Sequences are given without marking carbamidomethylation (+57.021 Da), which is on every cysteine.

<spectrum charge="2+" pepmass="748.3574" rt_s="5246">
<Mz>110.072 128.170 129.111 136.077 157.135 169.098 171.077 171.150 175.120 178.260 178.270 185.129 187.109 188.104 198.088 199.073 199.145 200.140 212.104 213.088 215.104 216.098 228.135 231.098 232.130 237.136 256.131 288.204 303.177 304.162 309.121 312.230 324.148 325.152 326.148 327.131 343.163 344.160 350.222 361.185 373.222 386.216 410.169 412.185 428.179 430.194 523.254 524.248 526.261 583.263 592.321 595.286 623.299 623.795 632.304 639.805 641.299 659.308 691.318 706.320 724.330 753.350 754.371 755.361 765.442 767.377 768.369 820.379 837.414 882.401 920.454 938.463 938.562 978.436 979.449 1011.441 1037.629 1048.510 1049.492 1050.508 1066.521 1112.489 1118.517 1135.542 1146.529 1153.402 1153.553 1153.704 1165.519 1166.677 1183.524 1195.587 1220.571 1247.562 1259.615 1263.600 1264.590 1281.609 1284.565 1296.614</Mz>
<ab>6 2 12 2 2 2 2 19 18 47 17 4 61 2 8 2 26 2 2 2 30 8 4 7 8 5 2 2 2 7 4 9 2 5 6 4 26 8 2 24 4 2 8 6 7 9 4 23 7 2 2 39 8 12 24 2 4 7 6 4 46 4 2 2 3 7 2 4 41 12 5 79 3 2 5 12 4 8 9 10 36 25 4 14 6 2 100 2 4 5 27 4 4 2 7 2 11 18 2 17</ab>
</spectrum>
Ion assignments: 175.120: y1 +R, 304.162: y2 +E, 361.185: y3 +G, 524.248: y4 +Y, 595.286: y5 +A, 724.330: y6 +E, 837.414: y7 +L, 938.463: y8 +T, 1066.521: y9 +Q, 1153.553: y10 +S, 1281.609: y11 +Q, 215.104: b2 +DV, 343.163: b3 +Q, 430.194: b4 +S, 659.308: b6 +QT, 344.160: y3-NH3, 706.320: y6-H2O, 820.379: y7-NH3, 920.454: y8-H2O, 1048.510: y9-H2O, 1049.492: y9-NH3, 1263.600: y11-H2O, 1264.590: y11-NH3, 632.304: y11-H2O 2+, 325.152: b3-H2O, 412.185: b4-H2O, 754.371: b7-H2O, 755.361: b7-NH3, 187.109: a2, 188.104: internal QS-CO, 198.088: internal QS-H2O, 200.140: internal VQ-CO, 216.098: internal QS, 228.135: internal VQ, 136.077: imm. Y
Peptide candidates:
1. DVQSQTLEAYGER 99%
Modified residues: none | Formula: C62H98N18O25 | Monoisotopic mass: 1494.6951 Da | Mass error: +3.5 ppm | Share of listed intensity explained: 60% | Bonds covered: 11 of 12 | Species: Rhizobium etli | Observed mass: 1494.700 Da | Stretches of unproven order: D1-V2
Probable co-eluting peptide: VVIATEDNSYVER/2 at m/z 747.88, with 199.145: b2, 312.230: b3, 767.377: y6, 882.401: y7, 1011.441: y8, 1112.489: y9, 1183.524: y10, 1296.614: y11

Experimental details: The sample under study is from Rhizobium etli CFN 42. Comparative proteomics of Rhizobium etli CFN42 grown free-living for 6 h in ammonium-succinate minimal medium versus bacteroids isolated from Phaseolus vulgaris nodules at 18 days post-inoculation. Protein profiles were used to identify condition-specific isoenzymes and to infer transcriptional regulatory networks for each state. The sample: strain: CFN42; material: bacteroids from root nodules; setting: symbiosis with Phaseolus vulgaris; time: 18 days post-inoculation. Peptides were produced with trypsin as the protease. MS instrument: LTQ | fragmentation: HCD.